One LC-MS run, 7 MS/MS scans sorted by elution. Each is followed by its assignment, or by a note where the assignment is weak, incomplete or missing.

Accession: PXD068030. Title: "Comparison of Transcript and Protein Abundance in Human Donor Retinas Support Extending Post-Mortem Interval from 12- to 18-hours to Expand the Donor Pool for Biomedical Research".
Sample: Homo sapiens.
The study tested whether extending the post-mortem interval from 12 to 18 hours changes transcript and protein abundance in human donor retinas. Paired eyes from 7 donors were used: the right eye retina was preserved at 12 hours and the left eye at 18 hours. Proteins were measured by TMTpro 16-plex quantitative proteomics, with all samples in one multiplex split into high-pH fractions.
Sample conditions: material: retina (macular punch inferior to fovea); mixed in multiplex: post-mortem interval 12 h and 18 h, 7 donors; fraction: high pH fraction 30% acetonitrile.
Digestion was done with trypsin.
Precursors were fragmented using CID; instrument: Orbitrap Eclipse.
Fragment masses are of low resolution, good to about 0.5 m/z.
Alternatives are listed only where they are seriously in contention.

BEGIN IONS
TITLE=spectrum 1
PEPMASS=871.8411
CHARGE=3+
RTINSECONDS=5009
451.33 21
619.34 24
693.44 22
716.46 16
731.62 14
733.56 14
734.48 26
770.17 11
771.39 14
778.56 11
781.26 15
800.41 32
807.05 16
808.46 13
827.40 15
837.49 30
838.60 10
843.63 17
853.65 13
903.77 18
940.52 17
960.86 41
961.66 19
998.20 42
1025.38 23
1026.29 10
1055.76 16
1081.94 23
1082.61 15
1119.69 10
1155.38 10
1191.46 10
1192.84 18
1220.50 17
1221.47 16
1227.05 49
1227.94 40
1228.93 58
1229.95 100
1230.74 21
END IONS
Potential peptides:
1) [TMTpro]-AQN[Deamidated]DLIWNIK[TMTpro]DELK[TMTpro] (0.95)
Peak annotations:
y1 451.33
b3 619.34
y3 693.44
b4-H2O 716.46
y7 2+ or b4 734.48
y4 808.46
y8 2+ 827.40
b10 2+ 903.77
y10 2+ 940.52
b11 2+ 960.86
y11 2+ 998.20
y12 2+ 1055.76
y13 2+ 1119.69

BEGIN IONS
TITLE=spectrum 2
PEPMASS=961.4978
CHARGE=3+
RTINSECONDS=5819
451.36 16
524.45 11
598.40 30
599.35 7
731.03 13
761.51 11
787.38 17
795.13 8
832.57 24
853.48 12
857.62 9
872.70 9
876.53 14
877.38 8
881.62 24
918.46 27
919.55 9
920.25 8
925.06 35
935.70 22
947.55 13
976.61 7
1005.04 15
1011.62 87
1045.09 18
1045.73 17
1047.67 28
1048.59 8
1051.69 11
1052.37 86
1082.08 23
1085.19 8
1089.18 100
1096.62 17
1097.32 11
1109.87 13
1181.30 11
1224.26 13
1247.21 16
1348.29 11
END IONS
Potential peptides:
1) [TMTpro]-FPLMLDM[Oxidation]YELC[Carbamidomethyl]TPELQEK[TMTpro] isolated at M+1 (0.30)
2) [TMTpro]-FPLM[Oxidation]LDMYELC[Carbamidomethyl]TPELQEK[TMTpro] isolated at M+1 (0.20)
The site of the modification is ambiguous.
Peak annotations, taking the likeliest candidate:
y1 451.36
y6 2+ 524.45
b9 2+ 731.03
b10 2+ 787.38
y11 2+ 857.62
y14 2+ 1045.09
y6 1047.67
y6 13C 1048.59

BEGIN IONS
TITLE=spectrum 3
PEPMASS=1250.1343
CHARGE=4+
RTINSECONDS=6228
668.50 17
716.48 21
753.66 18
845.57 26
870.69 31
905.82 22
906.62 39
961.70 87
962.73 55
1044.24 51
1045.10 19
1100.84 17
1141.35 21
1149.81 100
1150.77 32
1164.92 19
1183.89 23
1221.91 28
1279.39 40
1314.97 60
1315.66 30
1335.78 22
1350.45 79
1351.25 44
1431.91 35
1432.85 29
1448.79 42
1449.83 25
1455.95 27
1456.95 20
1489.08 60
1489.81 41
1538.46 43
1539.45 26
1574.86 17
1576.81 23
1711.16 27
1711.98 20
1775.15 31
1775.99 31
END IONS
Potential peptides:
1) [TMTpro]-QALVEFEDVLGAC[Carbamidomethyl]NAVNYAADNQIYIAGHPAFVNYSTSQK[TMTpro] isolated at M+1 (0.75)
2) [TMTpro]-QALVEFEDVLGAC[Carbamidomethyl]NAVNYAADNQIYIAGHPAFVN[Deamidated]YSTSQK[TMTpro] (0.05)
Peak annotations, taking the likeliest candidate:
b9 2+ 668.50
b4 716.48
b11 2+ 753.66
b5 845.57
y13 2+ 870.69
b15 2+ 961.70
y16 2+ 1044.24
y17 2+ 1100.84
y28 3+ 1141.35
b18 2+ 1149.81
y29 3+ or y18 2+ 1164.92
y30 3+ 1183.89
y19 2+ 1221.91
y20 2+ 1279.39
y21 2+ 1314.97
y22 2+ 1350.45
y23 2+ 1431.91
y10 or b10 1448.79
b24 2+ 1455.95
y24 2+ 1489.08
y25 2+ 1538.46
b12 1576.81
y28 2+ 1711.16
y30 2+ or b30 2+ 1775.15

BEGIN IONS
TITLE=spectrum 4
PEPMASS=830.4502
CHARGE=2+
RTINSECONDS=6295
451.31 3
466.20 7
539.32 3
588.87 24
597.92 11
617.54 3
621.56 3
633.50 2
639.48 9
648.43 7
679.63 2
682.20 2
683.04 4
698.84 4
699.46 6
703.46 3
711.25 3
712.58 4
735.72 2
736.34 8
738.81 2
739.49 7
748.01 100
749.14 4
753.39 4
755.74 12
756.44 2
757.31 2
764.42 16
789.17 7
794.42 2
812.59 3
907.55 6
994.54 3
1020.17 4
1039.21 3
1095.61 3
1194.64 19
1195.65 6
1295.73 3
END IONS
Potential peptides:
1) [TMTpro]-FNLDLSTVTQAF (0.99)
Peak annotations:
y4 466.20
y6-H2O 648.43
y7-NH3 736.34
y7 753.39
b4 794.42
b5 907.55
b6 994.54
b7 1095.61
b8 1194.64
b8 13C 1195.65
b9 1295.73

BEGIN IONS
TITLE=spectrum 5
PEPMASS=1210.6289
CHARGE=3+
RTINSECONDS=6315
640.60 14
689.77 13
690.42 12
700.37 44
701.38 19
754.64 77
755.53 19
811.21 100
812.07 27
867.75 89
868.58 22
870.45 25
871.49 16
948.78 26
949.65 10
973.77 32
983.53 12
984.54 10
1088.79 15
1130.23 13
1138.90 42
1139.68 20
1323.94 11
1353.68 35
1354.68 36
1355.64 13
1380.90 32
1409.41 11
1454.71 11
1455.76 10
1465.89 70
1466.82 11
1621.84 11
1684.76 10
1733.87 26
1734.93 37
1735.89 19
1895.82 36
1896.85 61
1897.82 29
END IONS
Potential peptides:
1) [TMTpro]-REEFVQWVELLPDTQ[Deamidated]TPSWLGLPNNAER (0.60)
2) [TMTpro]-REEFVQ[Deamidated]WVELLPDTQTPSWLGLPNNAER (0.20)
The site of the modification is ambiguous.
Peak annotations, taking the likeliest candidate:
b7 2+ 640.60
b8 2+ 689.77
y6 700.37
b9 2+ 754.64
b10 2+ 811.21
b11 2+ 867.75
y8 870.45
y8 13C 871.49
y17 2+ 948.78
b13 2+ 973.77
y9 983.53
b15 2+ 1088.79
b16-H2O 2+ 1130.23
b16 2+ 1138.90
y12 1353.68
y12 13C 1354.68
b20 2+ 1380.90
b21 2+ 1409.41
y13 1454.71
y13 13C 1455.76
b22 2+ 1465.89
y15 1684.76
b11 1733.87
y17 1896.85
y17 13C 1897.82

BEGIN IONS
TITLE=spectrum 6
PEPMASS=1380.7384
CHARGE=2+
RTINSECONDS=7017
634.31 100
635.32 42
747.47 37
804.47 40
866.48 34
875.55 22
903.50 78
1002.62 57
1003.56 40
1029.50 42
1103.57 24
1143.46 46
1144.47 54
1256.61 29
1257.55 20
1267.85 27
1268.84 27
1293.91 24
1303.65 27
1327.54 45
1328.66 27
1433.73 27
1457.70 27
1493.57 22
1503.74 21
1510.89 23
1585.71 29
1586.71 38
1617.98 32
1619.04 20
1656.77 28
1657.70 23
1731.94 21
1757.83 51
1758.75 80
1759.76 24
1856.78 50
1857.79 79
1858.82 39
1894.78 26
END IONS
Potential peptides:
1) [TMTpro]-TIDIGVVTAEEALNYGFSGVMLR isolated at M+1 (0.55)
2) [TMTpro]-TIDIGVVTAEEALN[Deamidated]YGFSGVMLR (0.40)
Either deamidation, or the instrument picked a heavier isotope.
Peak annotations, taking the likeliest candidate:
b3 634.31
b3 13C 635.32
b4 747.47
b5 804.47
y8 866.48
a6 875.55
b6 903.50
b7 1002.62
b7 13C 1003.56
y9 1029.50
b8 1103.57
y10 1143.46
y11 1256.61
y11 13C 1257.55
b10 1303.65
y12 1327.54
y12 13C 1328.66
b12 1503.74
y14 1585.71
y15 1656.77
y15 13C 1657.70
y16 1757.83
y17 1856.78

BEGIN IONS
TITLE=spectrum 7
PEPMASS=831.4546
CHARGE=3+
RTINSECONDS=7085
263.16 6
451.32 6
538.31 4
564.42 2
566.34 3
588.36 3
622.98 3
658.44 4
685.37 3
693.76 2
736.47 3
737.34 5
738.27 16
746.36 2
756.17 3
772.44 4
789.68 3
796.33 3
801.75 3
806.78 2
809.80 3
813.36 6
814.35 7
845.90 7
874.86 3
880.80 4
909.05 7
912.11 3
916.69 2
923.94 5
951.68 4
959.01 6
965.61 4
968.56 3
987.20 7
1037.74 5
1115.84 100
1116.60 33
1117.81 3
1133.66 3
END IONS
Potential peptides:
1) [TMTpro]-GWGVSVVVGVAASGEEIATRPF (0.60)
Peak annotations:
y2 263.16
b11 2+ 658.44
b17 2+ 951.68
b18 2+ 987.20
b19 2+ 1037.74
b20 2+ 1115.84